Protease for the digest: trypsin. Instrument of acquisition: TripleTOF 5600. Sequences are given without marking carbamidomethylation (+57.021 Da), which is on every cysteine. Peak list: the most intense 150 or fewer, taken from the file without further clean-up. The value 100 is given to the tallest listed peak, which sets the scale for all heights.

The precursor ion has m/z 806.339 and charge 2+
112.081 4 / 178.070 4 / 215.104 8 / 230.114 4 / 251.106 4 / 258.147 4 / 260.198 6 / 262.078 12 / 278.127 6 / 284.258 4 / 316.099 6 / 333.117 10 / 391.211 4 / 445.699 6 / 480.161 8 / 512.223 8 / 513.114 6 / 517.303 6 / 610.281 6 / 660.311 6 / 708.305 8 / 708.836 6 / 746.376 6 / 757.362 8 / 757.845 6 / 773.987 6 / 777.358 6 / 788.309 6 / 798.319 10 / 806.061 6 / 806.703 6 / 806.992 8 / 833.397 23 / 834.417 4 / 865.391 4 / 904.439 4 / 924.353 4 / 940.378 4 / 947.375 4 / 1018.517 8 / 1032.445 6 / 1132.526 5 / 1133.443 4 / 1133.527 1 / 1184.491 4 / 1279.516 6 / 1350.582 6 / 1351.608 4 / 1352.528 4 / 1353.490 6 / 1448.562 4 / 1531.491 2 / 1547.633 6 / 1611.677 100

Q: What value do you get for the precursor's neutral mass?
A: The expression (m/z − 1.00728) × 2 evaluates to 1610.663 Da.

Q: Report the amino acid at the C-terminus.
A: Lysine [K].

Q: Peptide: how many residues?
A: The peptide has 15 residues.

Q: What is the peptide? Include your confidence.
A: M(ox)NAM(ox)NNASDNAADLK
P(correct): 99%

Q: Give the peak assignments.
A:
  260.198 y2
  517.303 y5
  746.376 y7
  833.397 y8
  904.439 y9
  1132.526 y11
  1350.582 y13
  333.117 b3
  480.161 b4
  316.099 b3-NH3
  1448.562 b14-NH3
  1611.677 parent
  1133.527 y11 iso1

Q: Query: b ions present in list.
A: b3 and b4.